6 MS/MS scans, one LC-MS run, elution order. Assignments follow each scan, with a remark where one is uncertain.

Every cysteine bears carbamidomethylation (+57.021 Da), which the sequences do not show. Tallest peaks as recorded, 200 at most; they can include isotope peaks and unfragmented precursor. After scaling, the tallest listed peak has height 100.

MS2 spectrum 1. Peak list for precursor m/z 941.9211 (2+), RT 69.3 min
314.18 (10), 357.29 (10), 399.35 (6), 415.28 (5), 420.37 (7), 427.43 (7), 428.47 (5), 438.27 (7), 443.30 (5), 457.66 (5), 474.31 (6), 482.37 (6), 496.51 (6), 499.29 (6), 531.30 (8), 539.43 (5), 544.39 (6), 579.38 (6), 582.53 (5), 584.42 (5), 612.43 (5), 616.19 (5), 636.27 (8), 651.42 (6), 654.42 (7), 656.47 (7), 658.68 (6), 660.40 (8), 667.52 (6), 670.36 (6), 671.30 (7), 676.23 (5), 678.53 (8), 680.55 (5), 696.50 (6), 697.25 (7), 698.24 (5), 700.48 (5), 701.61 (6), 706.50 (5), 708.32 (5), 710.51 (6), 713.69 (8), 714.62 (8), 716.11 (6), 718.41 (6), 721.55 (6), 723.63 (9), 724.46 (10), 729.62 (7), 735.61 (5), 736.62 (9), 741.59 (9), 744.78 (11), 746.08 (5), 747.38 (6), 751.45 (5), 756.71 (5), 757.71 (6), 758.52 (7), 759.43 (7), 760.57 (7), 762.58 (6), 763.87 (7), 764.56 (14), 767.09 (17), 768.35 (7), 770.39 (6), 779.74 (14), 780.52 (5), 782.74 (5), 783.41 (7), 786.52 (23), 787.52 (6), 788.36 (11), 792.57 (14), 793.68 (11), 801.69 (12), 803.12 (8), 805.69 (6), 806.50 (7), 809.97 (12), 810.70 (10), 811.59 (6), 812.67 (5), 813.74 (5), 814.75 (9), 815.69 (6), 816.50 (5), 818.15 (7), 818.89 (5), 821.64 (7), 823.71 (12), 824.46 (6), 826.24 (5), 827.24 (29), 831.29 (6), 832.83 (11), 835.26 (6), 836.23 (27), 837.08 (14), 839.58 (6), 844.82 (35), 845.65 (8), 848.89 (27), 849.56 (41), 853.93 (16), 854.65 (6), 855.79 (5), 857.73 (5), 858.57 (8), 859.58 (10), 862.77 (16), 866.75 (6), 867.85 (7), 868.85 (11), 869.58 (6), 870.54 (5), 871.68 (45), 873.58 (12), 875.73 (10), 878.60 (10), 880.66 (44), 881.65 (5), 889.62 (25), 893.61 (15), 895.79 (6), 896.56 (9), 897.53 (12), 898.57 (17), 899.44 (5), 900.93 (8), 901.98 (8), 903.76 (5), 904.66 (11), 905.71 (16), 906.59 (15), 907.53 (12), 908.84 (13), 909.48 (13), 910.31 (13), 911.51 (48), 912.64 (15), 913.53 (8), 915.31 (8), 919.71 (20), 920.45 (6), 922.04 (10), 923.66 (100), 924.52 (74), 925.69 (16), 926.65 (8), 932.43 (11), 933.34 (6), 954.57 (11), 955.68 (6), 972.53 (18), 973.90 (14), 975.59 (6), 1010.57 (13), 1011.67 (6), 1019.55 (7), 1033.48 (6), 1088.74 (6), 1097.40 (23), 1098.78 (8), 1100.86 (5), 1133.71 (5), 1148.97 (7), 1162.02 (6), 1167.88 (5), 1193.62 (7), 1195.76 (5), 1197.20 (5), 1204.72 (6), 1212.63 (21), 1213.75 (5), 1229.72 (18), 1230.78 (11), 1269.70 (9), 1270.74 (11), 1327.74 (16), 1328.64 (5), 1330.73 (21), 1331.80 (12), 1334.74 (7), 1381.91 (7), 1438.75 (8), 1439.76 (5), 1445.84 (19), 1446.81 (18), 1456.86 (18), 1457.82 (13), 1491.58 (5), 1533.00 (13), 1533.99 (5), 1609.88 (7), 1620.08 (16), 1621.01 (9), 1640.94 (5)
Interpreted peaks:
438.27: y5
654.42: y7
783.41: y8
911.51: y9
1010.57: y10
1212.63: y12
1327.74: y13
314.18: b3
427.43: b4
786.52: b7
873.58: b8
972.53: b9
1229.72: b11
1330.73: b12
1445.84: b13
1438.75: y14-H2O
954.57: b9-H2O
880.66: b17-H2O^2
399.35: a4
758.52: a7
787.52: b7 13C
912.64: y9 13C
955.68: b9-H2O 13C
1011.67: y10 13C
1213.75: y12 13C
1230.78: b11 13C
1328.64: y13 13C
1331.80: b12 13C
1446.81: b13 13C
Candidates:
1) LEAIEDDSVKETDSSSAS, probability 0.99

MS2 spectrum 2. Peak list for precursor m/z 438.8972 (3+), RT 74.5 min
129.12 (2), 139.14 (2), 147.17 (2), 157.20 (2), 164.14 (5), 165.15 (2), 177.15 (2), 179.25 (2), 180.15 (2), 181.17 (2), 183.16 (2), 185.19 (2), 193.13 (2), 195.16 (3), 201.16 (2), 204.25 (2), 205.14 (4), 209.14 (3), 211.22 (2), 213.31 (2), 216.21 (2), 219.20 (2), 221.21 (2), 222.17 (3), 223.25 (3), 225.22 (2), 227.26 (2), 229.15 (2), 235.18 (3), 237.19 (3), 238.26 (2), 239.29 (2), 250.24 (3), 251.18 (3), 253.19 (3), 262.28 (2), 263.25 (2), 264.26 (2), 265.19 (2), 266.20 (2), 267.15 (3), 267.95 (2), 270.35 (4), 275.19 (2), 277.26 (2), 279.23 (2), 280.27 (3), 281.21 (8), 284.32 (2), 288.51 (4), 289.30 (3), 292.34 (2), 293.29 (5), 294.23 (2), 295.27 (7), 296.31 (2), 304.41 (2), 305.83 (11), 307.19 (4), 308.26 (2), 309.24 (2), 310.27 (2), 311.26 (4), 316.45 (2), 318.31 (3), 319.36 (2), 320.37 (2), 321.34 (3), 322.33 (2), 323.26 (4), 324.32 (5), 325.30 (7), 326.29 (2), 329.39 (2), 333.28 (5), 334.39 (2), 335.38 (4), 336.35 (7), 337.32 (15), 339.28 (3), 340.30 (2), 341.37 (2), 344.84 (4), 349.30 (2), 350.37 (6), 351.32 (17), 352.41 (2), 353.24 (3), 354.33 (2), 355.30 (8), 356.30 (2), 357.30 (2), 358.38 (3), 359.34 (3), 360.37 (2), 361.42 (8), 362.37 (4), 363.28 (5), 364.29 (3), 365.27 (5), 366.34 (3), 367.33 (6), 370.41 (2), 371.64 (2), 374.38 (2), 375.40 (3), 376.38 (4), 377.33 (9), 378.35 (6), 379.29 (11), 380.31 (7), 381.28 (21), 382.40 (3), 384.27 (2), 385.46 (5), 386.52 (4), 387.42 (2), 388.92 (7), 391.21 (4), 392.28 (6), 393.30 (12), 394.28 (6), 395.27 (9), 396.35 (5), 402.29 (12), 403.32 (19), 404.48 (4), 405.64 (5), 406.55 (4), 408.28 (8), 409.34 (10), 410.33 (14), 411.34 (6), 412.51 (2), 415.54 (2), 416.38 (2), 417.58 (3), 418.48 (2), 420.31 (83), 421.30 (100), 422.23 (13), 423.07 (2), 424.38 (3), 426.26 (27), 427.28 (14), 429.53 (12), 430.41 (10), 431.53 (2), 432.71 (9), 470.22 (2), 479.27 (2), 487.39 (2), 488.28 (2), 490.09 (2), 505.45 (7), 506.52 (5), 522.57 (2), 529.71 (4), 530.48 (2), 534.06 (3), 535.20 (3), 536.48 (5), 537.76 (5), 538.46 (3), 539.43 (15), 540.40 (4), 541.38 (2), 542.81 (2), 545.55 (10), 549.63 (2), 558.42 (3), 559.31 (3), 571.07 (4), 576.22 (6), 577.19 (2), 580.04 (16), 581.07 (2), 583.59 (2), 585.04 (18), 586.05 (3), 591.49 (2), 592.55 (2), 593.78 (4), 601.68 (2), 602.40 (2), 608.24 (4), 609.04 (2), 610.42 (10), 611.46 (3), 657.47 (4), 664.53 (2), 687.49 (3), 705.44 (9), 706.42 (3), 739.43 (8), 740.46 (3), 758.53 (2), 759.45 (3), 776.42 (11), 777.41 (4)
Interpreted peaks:
147.17: y1
355.30: y3
426.26: y4
539.43: y5
610.42: y6
305.83: y6^2
705.44: b6
776.42: b7
337.32: y3-H2O
409.34: y4-NH3
585.04: b11^2 or y11-H2O^2
356.30: y3 13C
540.40: y5 13C
611.46: y6 13C
706.42: b6 13C
777.41: b7 13C
Candidates:
1) KS[Formyl]NFAEALAAHK, probability 0.65
2) K[Formyl]SNFAEALAAHK, probability 0.15
3) [Formyl]-KSNFAEALAAHK, probability 0.10
Localization is not certain.

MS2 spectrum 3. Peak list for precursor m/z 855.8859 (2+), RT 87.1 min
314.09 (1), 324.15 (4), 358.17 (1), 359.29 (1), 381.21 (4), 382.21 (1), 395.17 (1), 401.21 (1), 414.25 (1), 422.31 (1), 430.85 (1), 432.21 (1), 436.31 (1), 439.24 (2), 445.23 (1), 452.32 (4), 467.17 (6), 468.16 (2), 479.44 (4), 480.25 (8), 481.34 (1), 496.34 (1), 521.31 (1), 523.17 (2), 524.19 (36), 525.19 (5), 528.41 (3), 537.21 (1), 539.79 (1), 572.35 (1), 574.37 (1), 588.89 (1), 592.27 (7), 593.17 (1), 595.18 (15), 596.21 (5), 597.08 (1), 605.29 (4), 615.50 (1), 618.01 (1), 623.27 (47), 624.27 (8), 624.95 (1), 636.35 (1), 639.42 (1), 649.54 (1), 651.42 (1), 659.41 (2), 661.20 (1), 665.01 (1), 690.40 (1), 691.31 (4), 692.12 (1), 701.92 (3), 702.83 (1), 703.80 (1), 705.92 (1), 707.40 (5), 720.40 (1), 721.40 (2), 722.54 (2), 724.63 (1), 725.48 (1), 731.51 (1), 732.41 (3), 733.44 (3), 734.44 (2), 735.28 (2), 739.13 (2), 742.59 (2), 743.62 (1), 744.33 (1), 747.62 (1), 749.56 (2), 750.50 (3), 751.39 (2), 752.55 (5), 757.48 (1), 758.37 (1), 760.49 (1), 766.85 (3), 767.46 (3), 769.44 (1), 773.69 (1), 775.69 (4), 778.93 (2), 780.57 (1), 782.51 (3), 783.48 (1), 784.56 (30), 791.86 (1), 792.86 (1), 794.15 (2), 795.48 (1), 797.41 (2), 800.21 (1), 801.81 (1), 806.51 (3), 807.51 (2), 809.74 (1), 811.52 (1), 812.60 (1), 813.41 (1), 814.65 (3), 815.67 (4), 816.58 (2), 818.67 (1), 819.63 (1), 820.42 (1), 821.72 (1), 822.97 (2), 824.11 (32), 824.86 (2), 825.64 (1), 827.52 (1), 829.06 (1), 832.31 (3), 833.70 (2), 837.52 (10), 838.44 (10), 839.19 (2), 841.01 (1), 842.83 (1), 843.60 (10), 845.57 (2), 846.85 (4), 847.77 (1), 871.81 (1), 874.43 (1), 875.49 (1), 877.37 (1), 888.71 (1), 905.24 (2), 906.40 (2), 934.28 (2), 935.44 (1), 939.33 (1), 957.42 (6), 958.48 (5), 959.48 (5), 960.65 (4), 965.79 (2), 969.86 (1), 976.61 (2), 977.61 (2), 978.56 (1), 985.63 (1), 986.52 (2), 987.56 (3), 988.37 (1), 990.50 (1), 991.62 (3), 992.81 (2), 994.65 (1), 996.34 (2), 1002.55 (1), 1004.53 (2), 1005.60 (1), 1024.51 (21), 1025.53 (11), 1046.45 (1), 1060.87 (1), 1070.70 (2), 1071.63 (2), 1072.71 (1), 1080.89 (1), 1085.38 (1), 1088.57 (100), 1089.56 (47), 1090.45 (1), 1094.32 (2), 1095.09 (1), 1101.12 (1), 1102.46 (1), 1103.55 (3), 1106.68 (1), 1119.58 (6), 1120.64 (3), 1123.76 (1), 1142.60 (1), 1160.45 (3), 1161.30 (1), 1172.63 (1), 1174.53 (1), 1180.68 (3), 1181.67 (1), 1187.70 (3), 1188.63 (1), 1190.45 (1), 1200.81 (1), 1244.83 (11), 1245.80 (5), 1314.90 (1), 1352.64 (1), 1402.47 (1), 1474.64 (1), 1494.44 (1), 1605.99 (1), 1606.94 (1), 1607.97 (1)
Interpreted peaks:
592.27: y6
707.40: y7
806.51: y8
991.62: y10
1088.57: y11
1187.70: y12
1244.83: y13
784.56: y15^2
467.17: b3
524.19: b4
623.27: b5
1119.58: b10
605.29: b5-H2O
987.56: b9-NH3
439.24: a3
595.18: a5
468.16: b3 13C
525.19: b4 13C
593.17: y6 13C
624.27: b5 13C
988.37: b9-NH3 13C
1089.56: y11 13C
1120.64: b10 13C
1188.63: y12 13C
1245.80: y13 13C
Candidates:
1) [Formyl]-DWHGVPGQVDAAM[Oxidation]AGR, probability 0.85
2) something else, probability 0.15

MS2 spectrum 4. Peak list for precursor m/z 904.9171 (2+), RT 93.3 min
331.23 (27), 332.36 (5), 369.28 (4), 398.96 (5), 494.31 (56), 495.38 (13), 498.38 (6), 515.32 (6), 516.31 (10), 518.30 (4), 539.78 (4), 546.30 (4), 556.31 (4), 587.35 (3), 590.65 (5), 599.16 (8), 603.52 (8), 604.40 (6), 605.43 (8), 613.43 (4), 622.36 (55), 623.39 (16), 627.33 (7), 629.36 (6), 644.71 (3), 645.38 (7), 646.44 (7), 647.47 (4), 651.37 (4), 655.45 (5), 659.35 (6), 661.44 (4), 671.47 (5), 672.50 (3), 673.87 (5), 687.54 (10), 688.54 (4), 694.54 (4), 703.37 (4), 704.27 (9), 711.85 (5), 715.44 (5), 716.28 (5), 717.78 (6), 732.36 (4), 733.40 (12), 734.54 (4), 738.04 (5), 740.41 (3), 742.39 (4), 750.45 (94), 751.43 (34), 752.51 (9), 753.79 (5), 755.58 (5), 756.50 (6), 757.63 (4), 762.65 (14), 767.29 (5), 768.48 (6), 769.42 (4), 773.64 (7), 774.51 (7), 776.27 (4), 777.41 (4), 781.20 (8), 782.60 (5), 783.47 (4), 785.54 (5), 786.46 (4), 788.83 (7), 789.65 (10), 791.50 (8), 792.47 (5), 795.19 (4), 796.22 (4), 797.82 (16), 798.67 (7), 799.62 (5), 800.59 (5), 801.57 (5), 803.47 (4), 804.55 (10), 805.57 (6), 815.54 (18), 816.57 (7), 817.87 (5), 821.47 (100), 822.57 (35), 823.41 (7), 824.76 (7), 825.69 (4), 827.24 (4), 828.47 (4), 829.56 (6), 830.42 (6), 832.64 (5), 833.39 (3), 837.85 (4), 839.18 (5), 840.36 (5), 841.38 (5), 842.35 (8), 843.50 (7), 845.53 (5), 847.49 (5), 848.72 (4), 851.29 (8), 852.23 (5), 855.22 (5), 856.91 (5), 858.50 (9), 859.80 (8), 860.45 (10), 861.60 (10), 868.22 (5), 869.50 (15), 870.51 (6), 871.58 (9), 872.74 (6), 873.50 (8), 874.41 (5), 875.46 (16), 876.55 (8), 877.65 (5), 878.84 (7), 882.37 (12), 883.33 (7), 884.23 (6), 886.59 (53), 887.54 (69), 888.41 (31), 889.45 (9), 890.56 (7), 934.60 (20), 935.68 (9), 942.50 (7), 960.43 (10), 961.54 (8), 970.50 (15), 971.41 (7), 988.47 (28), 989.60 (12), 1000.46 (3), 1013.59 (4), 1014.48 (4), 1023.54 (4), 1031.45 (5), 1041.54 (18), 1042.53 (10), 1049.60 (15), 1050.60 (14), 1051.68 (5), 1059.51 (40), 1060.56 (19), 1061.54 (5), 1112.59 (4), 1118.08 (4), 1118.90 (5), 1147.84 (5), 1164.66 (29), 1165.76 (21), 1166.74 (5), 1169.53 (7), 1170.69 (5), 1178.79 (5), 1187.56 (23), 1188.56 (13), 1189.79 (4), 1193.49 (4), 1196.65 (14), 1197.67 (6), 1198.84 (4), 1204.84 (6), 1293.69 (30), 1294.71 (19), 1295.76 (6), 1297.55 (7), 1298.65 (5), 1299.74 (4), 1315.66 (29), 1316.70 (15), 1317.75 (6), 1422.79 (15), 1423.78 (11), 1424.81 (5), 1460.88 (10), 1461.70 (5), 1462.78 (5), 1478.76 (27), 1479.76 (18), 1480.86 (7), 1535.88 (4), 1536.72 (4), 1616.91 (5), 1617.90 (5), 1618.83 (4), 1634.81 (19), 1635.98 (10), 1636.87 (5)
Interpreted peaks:
331.23: y3
494.31: y4
622.36: y5
750.45: y6
821.47: y7
934.60: y8
1049.60: y9
1164.66: y10
1293.69: y11
1422.79: y12
762.65: y13^2
516.31: b5
645.38: b6
875.46: b8
988.47: b9
1059.51: b10
1187.56: b11
1315.66: b12
1478.76: b13
1634.81: b15
605.43: y5-NH3
733.40: y6-NH3
803.47: y7-H2O
804.55: y7-NH3
369.28: b4-H2O
627.33: b6-H2O
742.39: b7-H2O
970.50: b9-H2O
1041.54: b10-H2O
1169.53: b11-H2O
960.43: a9
495.38: y4 13C
623.39: y5 13C
734.54: y6-NH3 13C
751.43: y6 13C
805.57: y7-NH3 13C
822.57: y7 13C
876.55: b8 13C
935.68: y8 13C
971.41: b9-H2O 13C
989.60: b9 13C
1042.53: b10-H2O 13C
1060.56: b10 13C
1165.76: y10 13C
1170.69: b11-H2O 13C
1188.56: b11 13C
1294.71: y11 13C
1316.70: b12 13C
1423.78: y12 13C
1479.76: b13 13C
1635.98: b15 13C
Candidates:
1) VDATEES[Formyl]DLAQQYGVR, probability 0.90

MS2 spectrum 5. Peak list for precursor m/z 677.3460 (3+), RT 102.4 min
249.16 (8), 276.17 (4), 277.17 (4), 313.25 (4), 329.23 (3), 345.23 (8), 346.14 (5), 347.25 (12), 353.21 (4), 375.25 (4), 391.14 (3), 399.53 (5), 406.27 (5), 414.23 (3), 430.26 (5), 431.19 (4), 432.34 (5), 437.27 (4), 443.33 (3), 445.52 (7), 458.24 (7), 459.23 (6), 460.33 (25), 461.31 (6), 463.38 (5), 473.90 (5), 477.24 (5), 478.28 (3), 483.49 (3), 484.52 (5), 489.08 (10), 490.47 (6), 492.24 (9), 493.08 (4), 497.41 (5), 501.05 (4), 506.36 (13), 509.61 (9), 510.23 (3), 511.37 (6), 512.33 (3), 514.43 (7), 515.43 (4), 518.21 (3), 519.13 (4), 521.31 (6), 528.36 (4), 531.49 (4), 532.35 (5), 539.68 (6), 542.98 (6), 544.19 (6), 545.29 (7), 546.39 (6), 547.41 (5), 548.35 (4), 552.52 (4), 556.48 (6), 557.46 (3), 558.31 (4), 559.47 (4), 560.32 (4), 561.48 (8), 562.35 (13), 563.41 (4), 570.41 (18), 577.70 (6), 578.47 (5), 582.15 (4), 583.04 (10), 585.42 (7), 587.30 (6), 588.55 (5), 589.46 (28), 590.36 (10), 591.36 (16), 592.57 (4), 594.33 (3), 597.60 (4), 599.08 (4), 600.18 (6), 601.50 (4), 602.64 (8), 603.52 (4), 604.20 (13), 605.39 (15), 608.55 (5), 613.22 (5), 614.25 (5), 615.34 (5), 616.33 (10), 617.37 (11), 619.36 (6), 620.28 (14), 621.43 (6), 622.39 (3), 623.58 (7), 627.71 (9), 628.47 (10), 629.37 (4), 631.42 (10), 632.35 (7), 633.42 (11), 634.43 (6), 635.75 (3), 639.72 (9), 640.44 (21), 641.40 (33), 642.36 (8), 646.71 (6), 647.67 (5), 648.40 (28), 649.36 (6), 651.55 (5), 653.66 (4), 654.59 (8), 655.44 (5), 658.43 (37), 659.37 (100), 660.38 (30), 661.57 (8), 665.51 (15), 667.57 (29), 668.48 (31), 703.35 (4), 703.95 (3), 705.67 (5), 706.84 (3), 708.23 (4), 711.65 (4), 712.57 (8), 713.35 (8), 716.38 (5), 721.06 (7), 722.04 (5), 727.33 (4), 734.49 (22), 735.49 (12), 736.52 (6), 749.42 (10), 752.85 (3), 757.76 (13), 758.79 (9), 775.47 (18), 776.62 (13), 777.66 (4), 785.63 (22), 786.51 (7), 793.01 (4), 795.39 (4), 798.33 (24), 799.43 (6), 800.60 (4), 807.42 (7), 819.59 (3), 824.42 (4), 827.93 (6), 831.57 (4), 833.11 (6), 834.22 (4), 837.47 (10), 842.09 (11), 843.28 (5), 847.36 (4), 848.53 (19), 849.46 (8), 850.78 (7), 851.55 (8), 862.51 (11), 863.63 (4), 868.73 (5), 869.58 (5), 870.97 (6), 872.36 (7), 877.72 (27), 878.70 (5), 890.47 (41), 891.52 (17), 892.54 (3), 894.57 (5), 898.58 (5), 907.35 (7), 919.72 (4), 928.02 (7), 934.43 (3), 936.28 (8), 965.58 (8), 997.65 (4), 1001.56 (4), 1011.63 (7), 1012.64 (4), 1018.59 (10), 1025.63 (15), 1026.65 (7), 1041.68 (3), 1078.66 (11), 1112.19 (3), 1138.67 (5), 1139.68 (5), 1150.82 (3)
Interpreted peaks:
276.17: y2
347.25: y3
460.33: y4
589.46: y5
660.38: y6
775.47: y7
890.47: y8
1018.59: y9
591.36: y10^2
734.49: b7
848.53: b8
1011.63: b9
506.36: b9^2
1139.68: b10
570.41: b10^2
785.63: b14^2
842.09: b15^2
877.72: b16^2
561.48: b10-H2O^2
648.40: y11^2 or y17^3
461.31: y4 13C
590.36: y5 13C
661.57: y6 13C
735.49: b7 13C
849.46: b8 13C
891.52: y8 13C
1012.64: b9 13C
Candidates:
1) SAIVHLINYQDDAELATR with an M+1 precursor, probability 0.90

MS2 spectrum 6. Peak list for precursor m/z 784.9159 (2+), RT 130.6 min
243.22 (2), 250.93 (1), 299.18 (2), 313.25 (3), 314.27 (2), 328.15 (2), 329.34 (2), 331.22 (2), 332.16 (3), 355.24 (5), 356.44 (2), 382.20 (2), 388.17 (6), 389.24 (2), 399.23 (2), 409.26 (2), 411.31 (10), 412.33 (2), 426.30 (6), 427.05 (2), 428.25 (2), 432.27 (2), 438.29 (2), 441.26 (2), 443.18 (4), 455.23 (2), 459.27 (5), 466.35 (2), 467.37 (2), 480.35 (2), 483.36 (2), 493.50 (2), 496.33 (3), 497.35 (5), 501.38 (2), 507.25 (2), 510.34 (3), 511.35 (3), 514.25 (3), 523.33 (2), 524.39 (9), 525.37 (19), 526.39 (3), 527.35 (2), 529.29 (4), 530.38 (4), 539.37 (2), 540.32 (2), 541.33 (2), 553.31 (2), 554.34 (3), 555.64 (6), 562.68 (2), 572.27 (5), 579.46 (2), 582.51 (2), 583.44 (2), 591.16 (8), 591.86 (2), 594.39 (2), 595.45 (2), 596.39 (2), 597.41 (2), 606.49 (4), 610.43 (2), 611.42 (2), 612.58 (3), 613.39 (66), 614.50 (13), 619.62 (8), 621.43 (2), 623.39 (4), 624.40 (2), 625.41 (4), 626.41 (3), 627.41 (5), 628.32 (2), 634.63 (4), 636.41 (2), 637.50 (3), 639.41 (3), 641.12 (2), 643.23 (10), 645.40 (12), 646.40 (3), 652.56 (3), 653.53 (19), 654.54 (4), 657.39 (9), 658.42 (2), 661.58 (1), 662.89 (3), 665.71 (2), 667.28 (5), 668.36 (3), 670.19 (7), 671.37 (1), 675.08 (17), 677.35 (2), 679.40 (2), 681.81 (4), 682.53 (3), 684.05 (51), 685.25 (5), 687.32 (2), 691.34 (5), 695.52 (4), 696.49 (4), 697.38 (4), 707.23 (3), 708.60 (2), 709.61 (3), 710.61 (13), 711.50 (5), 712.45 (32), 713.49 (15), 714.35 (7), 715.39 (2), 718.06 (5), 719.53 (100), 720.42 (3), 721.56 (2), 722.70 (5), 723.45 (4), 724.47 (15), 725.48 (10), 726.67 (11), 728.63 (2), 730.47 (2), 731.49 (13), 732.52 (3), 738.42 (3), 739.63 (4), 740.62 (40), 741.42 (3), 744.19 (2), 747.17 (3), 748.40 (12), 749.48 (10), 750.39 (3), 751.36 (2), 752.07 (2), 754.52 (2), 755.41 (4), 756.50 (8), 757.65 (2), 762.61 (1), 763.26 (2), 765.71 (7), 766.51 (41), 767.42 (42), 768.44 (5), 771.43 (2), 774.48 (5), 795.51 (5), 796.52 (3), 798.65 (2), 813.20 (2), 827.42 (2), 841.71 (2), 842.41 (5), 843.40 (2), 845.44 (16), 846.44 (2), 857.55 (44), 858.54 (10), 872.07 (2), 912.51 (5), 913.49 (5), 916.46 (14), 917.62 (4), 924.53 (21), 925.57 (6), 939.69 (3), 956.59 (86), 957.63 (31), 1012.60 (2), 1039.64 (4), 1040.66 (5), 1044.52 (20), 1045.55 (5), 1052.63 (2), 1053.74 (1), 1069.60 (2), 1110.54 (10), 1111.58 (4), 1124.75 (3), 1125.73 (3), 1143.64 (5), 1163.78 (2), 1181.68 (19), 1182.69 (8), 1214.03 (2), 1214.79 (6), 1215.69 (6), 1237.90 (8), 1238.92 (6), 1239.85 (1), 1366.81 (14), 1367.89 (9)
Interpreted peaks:
388.17: y4
459.27: y5
530.38: y6
645.40: y7
774.48: y8
845.44: y9
916.46: y10
1044.52: y11
1143.64: y12
355.24: b3
426.30: b4
525.37: b5
653.53: b6
724.47: b7
795.51: b8
924.53: b9
1039.64: b10
1110.54: b11
1181.68: b12
1366.81: b14
313.25: y3-H2O
827.42: y9-H2O
497.35: a5
625.41: a6
696.49: a7
526.39: b5 13C
646.40: y7 13C
654.54: b6 13C
796.52: b8 13C
846.44: y9 13C
917.62: y10 13C
925.57: b9 13C
1045.55: y11 13C
1111.58: b11 13C
1182.69: b12 13C
1367.89: b14 13C
Candidates:
1) ILQAVQAAEDAAGQAL, probability 0.99

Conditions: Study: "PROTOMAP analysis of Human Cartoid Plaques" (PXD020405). Sample origin: Homo sapiens. Sample details: material: carotid atherosclerotic plaque tissue; clinical group: carotid atherosclerosis; method: SDS-PAGE in-gel tryptic digest, label-free LC-MS/MS; fraction: gel band 9. The proteins had been digested by trypsin. The fragments were produced by CID. Low-resolution MS/MS; allow 0.5 m/z on fragment masses.